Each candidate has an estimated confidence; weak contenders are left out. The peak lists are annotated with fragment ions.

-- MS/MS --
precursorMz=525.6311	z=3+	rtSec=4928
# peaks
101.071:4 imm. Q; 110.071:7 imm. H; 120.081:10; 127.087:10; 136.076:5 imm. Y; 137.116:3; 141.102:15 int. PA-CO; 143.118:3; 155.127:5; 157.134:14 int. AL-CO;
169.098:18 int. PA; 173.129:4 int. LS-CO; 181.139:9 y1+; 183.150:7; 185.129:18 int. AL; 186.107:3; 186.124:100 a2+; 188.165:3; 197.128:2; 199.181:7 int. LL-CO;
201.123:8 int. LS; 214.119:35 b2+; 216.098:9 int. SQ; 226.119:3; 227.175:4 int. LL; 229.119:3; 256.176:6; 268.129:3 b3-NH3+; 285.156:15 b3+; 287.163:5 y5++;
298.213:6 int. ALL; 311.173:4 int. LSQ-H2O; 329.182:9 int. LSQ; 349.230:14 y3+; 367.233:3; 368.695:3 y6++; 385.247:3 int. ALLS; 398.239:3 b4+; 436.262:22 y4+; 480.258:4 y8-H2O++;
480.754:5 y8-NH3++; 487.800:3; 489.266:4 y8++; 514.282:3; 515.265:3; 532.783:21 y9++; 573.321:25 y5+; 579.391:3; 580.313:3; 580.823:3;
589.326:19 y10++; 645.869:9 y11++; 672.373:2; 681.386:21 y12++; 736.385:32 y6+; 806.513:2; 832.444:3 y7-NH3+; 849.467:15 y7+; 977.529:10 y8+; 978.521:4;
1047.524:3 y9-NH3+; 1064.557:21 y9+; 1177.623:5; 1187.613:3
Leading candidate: NVALLSQLYHSPAR(+6.02), very strong
Share of listed intensity explained: 85%; Observed mass: 1573.871 Da; Residues whose order the peaks leave open: N1-V2, P12-A13

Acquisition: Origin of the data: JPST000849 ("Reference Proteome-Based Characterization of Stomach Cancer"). Sample origin: Homo sapiens. Sample details: strain: SNU-1; material: cells; health: stomach cancer; fraction: fraction 7. The proteins underwent trypsin digestion. How were the spectra acquired? On Q Exactive, using HCD.